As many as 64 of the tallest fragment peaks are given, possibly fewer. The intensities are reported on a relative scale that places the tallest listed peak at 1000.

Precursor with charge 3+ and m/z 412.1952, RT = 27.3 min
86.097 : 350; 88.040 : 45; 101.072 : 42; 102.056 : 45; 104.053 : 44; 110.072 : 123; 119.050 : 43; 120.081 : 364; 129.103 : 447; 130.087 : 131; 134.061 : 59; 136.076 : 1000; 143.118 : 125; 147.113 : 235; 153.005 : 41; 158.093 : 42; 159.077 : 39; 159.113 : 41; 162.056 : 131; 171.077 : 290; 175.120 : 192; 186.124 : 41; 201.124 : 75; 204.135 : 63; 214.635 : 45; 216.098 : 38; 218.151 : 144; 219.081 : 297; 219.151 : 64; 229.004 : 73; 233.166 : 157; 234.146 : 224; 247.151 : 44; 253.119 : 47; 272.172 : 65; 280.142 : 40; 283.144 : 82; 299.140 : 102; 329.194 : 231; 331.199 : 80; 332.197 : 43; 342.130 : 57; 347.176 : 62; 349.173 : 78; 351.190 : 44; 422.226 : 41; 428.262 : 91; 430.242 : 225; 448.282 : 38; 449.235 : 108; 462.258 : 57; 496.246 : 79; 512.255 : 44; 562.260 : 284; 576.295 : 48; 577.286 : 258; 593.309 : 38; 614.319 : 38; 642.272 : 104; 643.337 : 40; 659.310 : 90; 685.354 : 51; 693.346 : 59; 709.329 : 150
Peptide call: N(deam)GKPEDYTGPR (fairly high)
PTMs: deamidation on N1
Observed mass: 1233.564 Da
Residues the ladder does not order: N1-D6
Ions assigned: 88.040 a1, 102.056 imm. E, 136.076 imm. Y, 158.093 y1-NH3, 175.120 y1, 272.172 y2, 283.144 b3-H2O, 329.194 y3, 342.130 internal PED, 430.242 y4, 593.309 y5, 642.272 b6

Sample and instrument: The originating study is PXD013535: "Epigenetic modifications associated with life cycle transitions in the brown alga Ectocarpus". The specimen is from Ectocarpus siliculosus. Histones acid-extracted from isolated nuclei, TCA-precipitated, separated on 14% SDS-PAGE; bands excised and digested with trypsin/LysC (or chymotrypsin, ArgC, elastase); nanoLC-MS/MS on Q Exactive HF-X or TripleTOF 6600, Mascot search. Sample details: strain: Ec32; material: histones from isolated nuclei; extract: acid-extracted histones, SDS-PAGE gel band, protease digest. Peptides were produced with trypsin as the protease. Acquired on Q Exactive HF-X with HCD.